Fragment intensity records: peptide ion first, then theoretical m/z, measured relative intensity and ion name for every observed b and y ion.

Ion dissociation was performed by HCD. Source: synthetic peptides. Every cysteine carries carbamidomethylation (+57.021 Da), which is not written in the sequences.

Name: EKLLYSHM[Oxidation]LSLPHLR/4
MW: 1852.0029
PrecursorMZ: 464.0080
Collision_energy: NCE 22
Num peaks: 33
175.1190 3 y1
258.1448 6 b2
261.6610 52 y4^2
288.2030 13 y2
318.2030 2 y5^2
361.7190 3 y6^2
371.2289 10 b3
373.8746 12 y9^3
402.8853 17 y10^3
418.2610 6 y7^2
425.2619 18 y3
436.2372 9 b7^2
457.2397 71 y11^3
484.3130 2 b4
491.7787 20 y8^2
494.9344 55 y12^3
509.7549 4 b8^2
522.3147 64 y4
522.6097 1 b13^3
532.6291 100 y13^3
560.3044 10 b14^3
560.3082 10 y9^2
566.2970 3 b9^2
575.3274 6 y14^3
603.8242 12 y10^2
609.8130 10 b10^2
635.3987 3 y5
666.3550 6 b11^2
685.3559 35 y11^2
722.4308 7 y6
734.4083 1 b6
741.8979 7 y12^2
835.5148 2 y7

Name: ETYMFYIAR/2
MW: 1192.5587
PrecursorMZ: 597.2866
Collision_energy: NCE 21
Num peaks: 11
175.1190 10 y1
231.0975 19 b2
246.1561 26 y2
359.2401 32 y3
394.1609 10 b3
400.7098 5 y6^2
482.2415 10 y7^2
522.3035 88 y4
669.3719 100 y5
800.4124 44 y6
963.4757 39 y7

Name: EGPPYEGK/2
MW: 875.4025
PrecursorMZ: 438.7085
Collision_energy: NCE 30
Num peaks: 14
147.1128 4 y1
187.0713 4 b2
204.1343 35 y2
284.1241 1 b3
297.1501 6 y5^2
333.1768 22 y3
345.6765 78 y6^2
374.1872 1 y7^2
381.1768 1 b4
496.2402 41 y4
544.2402 3 b5
593.2930 100 y5
690.3457 18 y6
747.3672 4 y7

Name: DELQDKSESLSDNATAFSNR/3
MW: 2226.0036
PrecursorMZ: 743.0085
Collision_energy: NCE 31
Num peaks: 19
175.1190 18 y1
245.0768 7 b2
358.1609 12 b3
376.1939 26 y3
486.2195 5 b4
523.2623 65 y4
594.2994 83 y5
674.2991 12 b12^2
695.3471 100 y6
731.3206 12 b13^2
766.3842 42 y7
766.8392 16 b14^2
880.4272 24 y8
945.4160 12 b8
995.4541 18 y9
1032.4480 25 b9
1082.4861 30 y10
1145.5321 10 b10
1347.5911 6 b12

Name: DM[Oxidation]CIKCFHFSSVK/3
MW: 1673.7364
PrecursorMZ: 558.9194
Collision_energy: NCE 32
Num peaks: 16
147.1128 100 y1
246.1812 10 y2
263.0696 20 b2
352.6899 11 y6^2
420.2453 26 y4
423.1003 8 b3
506.2395 12 y8^2
554.7223 13 b8^2
567.3137 35 y5
570.2869 27 y9^2
626.8290 16 y10^2
628.2565 8 b9^2
704.3726 26 y6
706.8443 46 y11^2
1011.4717 14 y8
1139.5667 9 y9

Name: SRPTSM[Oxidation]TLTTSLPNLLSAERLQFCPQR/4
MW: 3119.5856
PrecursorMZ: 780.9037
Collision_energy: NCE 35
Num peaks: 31
175.1190 43 y1
244.1404 3 b2
338.6578 2 b6^2
389.1816 4 b7^2
400.2303 5 y3
442.2408 3 b4
445.7237 2 b8^2
496.2475 12 b9^2
529.2729 8 b5
552.7902 7 y8^2
610.3210 4 y15^3
617.3115 2 y9^2
652.8300 5 y10^2
676.3083 9 b6
695.3558 4 b13^2
696.3461 16 y11^2
752.8881 17 y12^2
777.3560 16 b7
809.4301 15 y13^2
835.3879 2 y6
866.4516 17 y14^2
890.4400 11 b8
914.9780 100 y15^2
948.4720 5 y7
971.5200 7 y16^2
1015.0360 11 y17^2
1065.5598 9 y18^2
1104.5731 2 y8
1116.0837 10 y19^2
1179.5674 3 b11
1292.6515 4 b12

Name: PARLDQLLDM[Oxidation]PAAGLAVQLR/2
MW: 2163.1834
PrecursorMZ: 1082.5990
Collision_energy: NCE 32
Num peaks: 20
169.0972 2 b2
175.1190 13 y1
325.1983 6 b3
416.2616 3 y3
498.3035 2 y10^2
553.3093 63 b5
586.3671 2 y5
681.3679 5 b6
733.3770 3 b14^2
756.4727 3 y7
794.4519 4 b7
827.5098 2 y8
907.5359 5 b8
995.5997 19 y10
1022.5629 100 b9
1142.6350 32 y11
1169.5983 3 b10
1257.6620 2 y12
1465.7468 2 b14
1611.8887 9 y15

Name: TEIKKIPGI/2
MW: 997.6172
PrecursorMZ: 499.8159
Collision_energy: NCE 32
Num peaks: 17
132.1019 15 y1
189.1234 5 y2
231.0975 76 b2
286.1761 100 y3
328.2287 5 y6^2
344.1816 9 b3
384.7707 35 y7^2
399.2602 10 y4
405.7578 4 b7^2
434.2686 7 b8^2
449.2920 6 y8^2
472.2766 2 b4
527.3552 15 y5
600.3715 18 b5
655.4501 38 y6
713.4556 46 b6
768.5342 26 y7

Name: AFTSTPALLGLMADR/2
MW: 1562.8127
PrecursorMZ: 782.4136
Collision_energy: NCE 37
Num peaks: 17
175.1190 22 y1
219.1128 26 b2
290.1459 2 y2
320.1605 10 b3
361.1830 4 y3
492.2235 7 y4
528.7972 2 y10^2
605.3076 3 y5
662.3290 25 y6
775.4131 16 y7
888.4971 16 y8
959.5197 10 b10
959.5342 10 y9
1056.5870 100 y10
1157.6348 9 y11
1244.6667 12 y12
1345.7144 9 y13

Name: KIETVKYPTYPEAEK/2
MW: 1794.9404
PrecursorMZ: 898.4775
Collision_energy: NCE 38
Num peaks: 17
147.1128 23 y1
242.1863 7 b2
276.1554 12 y2
347.1925 33 y3
371.2289 13 b3
472.2766 7 b4
476.2351 9 y4
571.3450 10 b5
573.2878 100 y5
699.4399 6 b6
736.3512 21 y6
837.3989 5 y7
862.5033 8 b7
934.4517 43 y8
1097.5150 12 y9
1223.6670 3 b10
1225.6100 5 y10

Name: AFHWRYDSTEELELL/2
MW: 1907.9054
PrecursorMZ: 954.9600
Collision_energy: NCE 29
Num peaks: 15
132.1019 5 y1
245.1860 10 y2
356.1717 8 b3
582.7647 3 b9^2
647.2860 18 b10^2
711.8073 100 b11^2
768.3493 43 b12^2
832.8706 69 b13^2
889.4127 10 b14^2
976.4424 7 b7
1293.5647 8 b10
1422.6073 22 b11
1535.6914 11 b12
1553.7482 3 y12
1664.7340 12 b13

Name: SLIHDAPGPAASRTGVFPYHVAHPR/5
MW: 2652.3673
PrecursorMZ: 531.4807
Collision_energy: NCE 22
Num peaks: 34
201.1234 12 b2
272.1717 1 y2
283.6503 2 b5^2
290.1717 1 y5^2
319.1689 12 b6^2
326.1752 2 y8^3
358.7012 6 y6^2
367.6952 16 b7^2
396.2060 30 b8^2
409.2306 3 y3
440.2328 1 y7^2
444.7323 11 b9^2
451.2664 3 b4
480.2509 16 b10^2
488.7592 8 y8^2
515.7695 3 b11^2
541.9550 10 y14^3
562.2934 3 y9^2
565.6340 58 y15^3
566.2933 30 b5
579.3362 6 y5
589.3130 75 y16^3
621.6639 100 y17^3
637.3304 59 b6
637.3360 59 b13^2
640.3384 2 y11^2
640.6711 70 y18^3
673.0220 26 y19^3
692.3535 2 b20^3
696.7010 2 y20^3
716.3951 2 y6
735.0434 3 y21^3
765.9048 3 b16^2
791.4046 53 b8

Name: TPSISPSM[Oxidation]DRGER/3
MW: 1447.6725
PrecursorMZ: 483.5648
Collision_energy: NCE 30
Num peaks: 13
175.1190 9 y1
181.0951 3 y3^2
199.1077 28 b2
259.1457 3 y4^2
286.1397 6 b3
361.1830 3 y3
399.2238 2 b4
482.2193 34 y8^2
525.7353 71 y9^2
544.7557 3 b10^2
582.2773 39 y10^2
625.7933 100 y11^2
674.3197 15 y12^2